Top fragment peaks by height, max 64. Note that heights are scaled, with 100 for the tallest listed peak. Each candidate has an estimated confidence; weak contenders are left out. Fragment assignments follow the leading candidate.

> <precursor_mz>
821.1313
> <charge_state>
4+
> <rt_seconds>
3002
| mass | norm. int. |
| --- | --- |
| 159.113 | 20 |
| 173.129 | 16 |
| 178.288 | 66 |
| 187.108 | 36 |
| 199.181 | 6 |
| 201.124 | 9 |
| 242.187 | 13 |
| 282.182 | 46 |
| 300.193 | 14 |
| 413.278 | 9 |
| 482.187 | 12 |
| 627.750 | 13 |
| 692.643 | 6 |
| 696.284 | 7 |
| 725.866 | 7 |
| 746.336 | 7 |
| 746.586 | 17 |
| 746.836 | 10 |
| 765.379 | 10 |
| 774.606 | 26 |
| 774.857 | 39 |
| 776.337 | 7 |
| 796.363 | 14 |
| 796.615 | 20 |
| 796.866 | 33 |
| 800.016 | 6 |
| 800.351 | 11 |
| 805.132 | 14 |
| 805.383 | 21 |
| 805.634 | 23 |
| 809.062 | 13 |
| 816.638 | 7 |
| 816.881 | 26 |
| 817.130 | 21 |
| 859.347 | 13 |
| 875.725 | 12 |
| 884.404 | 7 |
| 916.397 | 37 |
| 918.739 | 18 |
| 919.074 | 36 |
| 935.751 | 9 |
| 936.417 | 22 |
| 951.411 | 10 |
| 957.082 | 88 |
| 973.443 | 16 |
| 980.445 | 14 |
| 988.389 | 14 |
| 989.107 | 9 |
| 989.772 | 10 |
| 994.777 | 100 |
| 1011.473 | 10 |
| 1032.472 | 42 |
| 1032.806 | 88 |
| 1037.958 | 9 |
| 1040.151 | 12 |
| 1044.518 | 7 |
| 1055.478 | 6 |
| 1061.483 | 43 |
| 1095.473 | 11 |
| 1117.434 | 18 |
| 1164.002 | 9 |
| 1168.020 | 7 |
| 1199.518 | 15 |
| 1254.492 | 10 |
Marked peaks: 482.187 y3 +M(+15.99)C(+57.02)R; 696.284 y5 +VD; 859.347 y6 +Y; 988.389 y7 +E; 1117.434 y8 +E; 1254.492 y9 +H; 627.750 y9(2+); 916.397 y14(2+); 980.445 y15(2+) +K; 1037.958 y16(2+) +D; 1095.473 y17(2+) +D; 1164.002 y18(2+) +H; 776.337 y18(3+); 1199.518 y19(2+) +A; 800.016 y19(3+); 875.725 y21(3+) +NI; 918.739 y22(3+) +E; 957.082 y23(3+) +D; 994.777 y24(3+) +L; 746.336 y24(4+); 1032.472 y25(3+) +I; 774.606 y25(4+); 1061.483 y26(3+) +S; 796.363 y26(4+); 187.108 b2 +VS; 300.193 b3 +I; 413.278 b4 +L; 725.866 b13(2+); 765.379 b20(3+); 282.182 b3-18; 159.113 a2; 805.132 p-64(4+); 816.881 p-17(4+); 173.129 internal-SI-28; 201.124 internal-SI; 746.586 y24(4+)+i; 746.836 y24(4+)+2i; 774.857 y25(4+)+i; 796.615 y26(4+)+i; 796.866 y26(4+)+2i; 800.351 y19(3+)+i; 805.383 p-64(4+)+i; 805.634 p-64(4+)+2i; 817.130 p-17(4+)+i; 919.074 y22(3+)+i; 1032.806 y25(3+)+i
Sequences that fit:
* VSILDENIAHDDKPGLYFHEEYVDM(+15.99)C(+57.02)R [0.99]
Modifications: oxidation on M25 and carbamidomethylation on C26
Calculated monoisotopic mass: 3280.4805 Da
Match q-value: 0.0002
Taxon: Escherichia coli
Measured neutral mass: 3280.496 Da

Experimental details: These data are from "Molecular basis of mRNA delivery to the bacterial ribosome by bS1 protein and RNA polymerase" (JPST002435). The biological source of the sample is Escherichia coli. The sample: fraction: peptide SEC fraction 7. Digested with trypsin. The instrument was Orbitrap Fusion Lumos, and the fragmentation method was HCD.